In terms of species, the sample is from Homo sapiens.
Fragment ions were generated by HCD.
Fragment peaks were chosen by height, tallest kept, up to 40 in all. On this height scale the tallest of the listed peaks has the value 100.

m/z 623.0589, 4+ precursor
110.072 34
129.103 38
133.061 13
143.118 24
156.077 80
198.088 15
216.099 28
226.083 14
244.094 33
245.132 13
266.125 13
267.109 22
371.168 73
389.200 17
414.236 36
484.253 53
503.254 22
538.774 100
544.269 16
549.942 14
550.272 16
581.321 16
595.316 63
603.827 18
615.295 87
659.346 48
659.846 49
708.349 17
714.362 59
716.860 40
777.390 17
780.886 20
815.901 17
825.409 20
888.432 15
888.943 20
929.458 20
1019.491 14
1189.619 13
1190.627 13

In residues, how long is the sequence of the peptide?
Residues: 22.

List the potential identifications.
GLKDPEHVEALQDQSQVMLSQH
ID confidence: 99%

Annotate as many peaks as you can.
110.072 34 H immonium
129.103 38 unassigned
133.061 13 unassigned
143.118 24 a2
156.077 80 y1
198.088 15 int. QS-H2O
216.099 28 int. QS
226.083 14 unassigned
244.094 33 int. QD
245.132 13 int. ML
266.125 13 y2-H2O
267.109 22 y2-NH3
371.168 73 y3
389.200 17 b7^2
414.236 36 b4
484.253 53 y4
503.254 22 b9^2
538.774 100 b10^2
544.269 16 unassigned
549.942 14 b15^3
550.272 16 b15^3 isotope
581.321 16 unassigned
595.316 63 b11^2
603.827 18 unassigned
615.295 87 y5
659.346 48 b12^2
659.846 49 b12^2 isotope
708.349 17 b13-NH3^2
714.362 59 y6
716.860 40 b13^2
777.390 17 b7
780.886 20 b14^2
815.901 17 unassigned
825.409 20 unassigned
888.432 15 b16^2
888.943 20 unassigned
929.458 20 y8
1019.491 14 unassigned
1189.619 13 b11
1190.627 13 b11 isotope

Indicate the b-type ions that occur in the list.
b4, b7, b9, b10, b11, b12, b13, b14, b15 and b16.

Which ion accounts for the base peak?
The ion observed at m/z 538.774 is b10^2. It represents the first 10 residues (GLKDPEHVEA), charge 2+.